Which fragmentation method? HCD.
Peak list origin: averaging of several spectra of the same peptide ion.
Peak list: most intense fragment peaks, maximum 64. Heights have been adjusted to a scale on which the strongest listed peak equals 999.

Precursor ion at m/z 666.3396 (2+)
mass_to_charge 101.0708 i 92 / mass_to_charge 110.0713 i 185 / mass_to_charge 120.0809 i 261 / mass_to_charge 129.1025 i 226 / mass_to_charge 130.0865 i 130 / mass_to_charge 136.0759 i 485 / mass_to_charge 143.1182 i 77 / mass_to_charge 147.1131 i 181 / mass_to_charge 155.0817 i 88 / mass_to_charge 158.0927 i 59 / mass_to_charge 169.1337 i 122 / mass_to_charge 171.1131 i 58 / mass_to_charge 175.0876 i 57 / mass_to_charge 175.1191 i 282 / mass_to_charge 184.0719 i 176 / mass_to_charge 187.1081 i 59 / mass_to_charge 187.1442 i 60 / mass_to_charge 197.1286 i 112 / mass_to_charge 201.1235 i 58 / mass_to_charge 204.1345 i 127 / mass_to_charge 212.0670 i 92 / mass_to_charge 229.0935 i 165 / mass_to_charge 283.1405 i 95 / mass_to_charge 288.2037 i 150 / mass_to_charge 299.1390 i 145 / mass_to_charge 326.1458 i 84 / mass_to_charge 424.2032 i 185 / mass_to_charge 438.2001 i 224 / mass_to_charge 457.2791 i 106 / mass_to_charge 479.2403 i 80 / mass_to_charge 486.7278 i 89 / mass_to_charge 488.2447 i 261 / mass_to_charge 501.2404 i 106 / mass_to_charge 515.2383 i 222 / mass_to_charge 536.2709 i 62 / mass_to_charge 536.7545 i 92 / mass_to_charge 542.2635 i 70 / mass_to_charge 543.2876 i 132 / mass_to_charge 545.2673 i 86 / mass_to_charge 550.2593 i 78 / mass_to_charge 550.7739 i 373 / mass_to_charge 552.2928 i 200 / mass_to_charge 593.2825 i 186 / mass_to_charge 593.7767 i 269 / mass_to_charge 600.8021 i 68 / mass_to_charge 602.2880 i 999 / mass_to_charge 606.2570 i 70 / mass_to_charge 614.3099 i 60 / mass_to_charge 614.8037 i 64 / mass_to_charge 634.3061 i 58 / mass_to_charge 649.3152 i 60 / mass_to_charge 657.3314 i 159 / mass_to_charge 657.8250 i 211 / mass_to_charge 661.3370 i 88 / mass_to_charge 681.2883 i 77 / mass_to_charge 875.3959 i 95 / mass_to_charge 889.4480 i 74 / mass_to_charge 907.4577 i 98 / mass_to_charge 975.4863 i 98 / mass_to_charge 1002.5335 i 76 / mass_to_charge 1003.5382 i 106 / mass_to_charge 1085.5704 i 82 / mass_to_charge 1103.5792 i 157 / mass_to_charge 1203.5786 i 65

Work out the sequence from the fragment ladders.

The precursor, m/z 666.3396 with charge state 2+, has neutral mass 1330.665 Da.

y ladder, read from the C-terminal end, beginning with water plus a proton (19.018):
y1 147.1131: +128.0953 = K
y2 204.1345: +57.0214 = G
y(n) 457.2791: +253.1446 = tentatively P + R, order unknown
y(n) 681.2883: +224.0092 = a gap, left open
y(n) 907.4577: +226.1694 = a mass that would fit L/I + L/I
y(n) 1103.5792: +196.1215 = tentatively P + V, order unknown
Delta (MH+ - last y): 228.09 = tentatively D + L/I, or E + V, or M + P, or N + N, order unknown

b ladder, starting at 1.007 for a proton, read from the N-terminus:
b2 229.0935: +228.0862 = tentatively M + P, or N + N, order unknown
b3 326.1458: +97.0523 = P
b(n) 875.3959: +549.2501 = a gap, left open

From b 326.1458, y 907.4577 and the neutral mass: 99.08 = V

Putting the steps together: <228.0862>PV<226.1694><224.0092><253.1446>GK. This is not a full sequence.

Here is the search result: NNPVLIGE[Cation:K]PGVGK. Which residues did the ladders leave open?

228.0862 = NN (calculated 228.086)
226.1694 = LI (calculated 226.168)
224.0092 = GE[Cation:K] (calculated 224.020)
253.1446 = PGV (calculated 253.143)
The peptide's calculated mass is 1330.665 Da.

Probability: 0.99
Peak labels:
mz,ion
129.1025,y1-H2O+
130.0865,y1-NH3+
147.1131,y1+
187.1081,y2-NH3+
204.1345,y2+
212.0670,b2-NH3+
229.0935,b2+
326.1458,b3+
457.2791,y5+
543.2876,y11-H2O++
552.2928,y11++
600.8021,y12-NH3++
606.2570,y6-H2O+
657.3314,precursor-H2O++
657.8250,precursor-NH3++
681.2883,y7+
875.3959,b8+
889.4480,y9-H2O+
907.4577,y9+
1085.5704,y11-H2O+
1103.5792,y11+